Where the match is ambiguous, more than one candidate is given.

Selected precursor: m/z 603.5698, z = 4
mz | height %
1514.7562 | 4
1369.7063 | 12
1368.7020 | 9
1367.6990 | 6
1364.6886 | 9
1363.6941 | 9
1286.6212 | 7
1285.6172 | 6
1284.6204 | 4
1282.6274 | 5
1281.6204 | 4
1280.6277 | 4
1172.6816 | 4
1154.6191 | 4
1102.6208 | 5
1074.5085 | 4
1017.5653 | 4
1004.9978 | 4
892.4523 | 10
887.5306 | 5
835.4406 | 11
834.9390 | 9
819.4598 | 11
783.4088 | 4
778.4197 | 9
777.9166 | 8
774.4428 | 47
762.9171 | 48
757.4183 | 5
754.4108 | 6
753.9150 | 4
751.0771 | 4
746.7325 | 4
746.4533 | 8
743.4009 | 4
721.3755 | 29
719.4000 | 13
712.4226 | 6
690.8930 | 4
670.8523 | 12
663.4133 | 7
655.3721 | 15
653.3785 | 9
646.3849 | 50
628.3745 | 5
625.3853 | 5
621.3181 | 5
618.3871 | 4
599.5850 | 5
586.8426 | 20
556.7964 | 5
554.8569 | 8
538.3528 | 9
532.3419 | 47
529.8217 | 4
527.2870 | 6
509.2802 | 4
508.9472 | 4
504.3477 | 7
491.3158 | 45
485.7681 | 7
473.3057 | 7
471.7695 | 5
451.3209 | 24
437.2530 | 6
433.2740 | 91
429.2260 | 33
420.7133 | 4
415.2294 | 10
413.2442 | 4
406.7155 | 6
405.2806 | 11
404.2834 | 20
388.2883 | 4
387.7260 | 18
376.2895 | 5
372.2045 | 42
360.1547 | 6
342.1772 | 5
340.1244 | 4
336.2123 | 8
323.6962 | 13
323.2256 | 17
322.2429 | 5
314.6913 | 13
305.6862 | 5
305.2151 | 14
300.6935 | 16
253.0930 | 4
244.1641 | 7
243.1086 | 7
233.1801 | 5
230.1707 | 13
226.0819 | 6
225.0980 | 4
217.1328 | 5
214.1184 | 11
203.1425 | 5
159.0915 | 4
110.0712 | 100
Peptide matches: {"(tmtpro)-VSHDNLTVERDESSSK(tmtpro)": 0.99}
Mods: a TMTpro tag on the N-terminus and a TMTpro tag on K16 | Chemical formula: C88[13C]14H169N25[15N]4O37 | Theoretical neutral mass: 2410.2585 Da | Intensity explained: 39% | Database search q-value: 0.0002 | Protein: E3 ubiquitin-protein ligase Midline-1 (MID1, O15344) | Location: 499-514 | Taxon: Homo sapiens
Fragment ions:
110.07  imm H
305.22  cleaved tag
305.69  b3-18^2
314.69  b3^2
340.12  SHD internal
372.20  b4^2
376.29  a1
404.28  b1
420.71  b5-17^2
429.23  b5^2
451.32  y1
473.31  b2-18
485.77  b6^2
491.32  b2
527.29  b7-18^2
538.35  y2
556.80  y7^2
621.32  y8^2
625.39  y3
628.37  b3
670.85  y9^2
712.42  y4
719.40  b10-18^2
721.38  y10^2
743.40  b4
777.92  y11^2
778.42  y11^2 isotope
834.94  y12^2
835.44  y12^2 isotope
892.45  y13^2

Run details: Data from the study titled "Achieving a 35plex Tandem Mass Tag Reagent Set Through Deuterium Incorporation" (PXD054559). Sampled organism(s): Homo sapiens. The sample: material: cells. The digesting enzyme was trypsin. Fragmentation mode: HCD.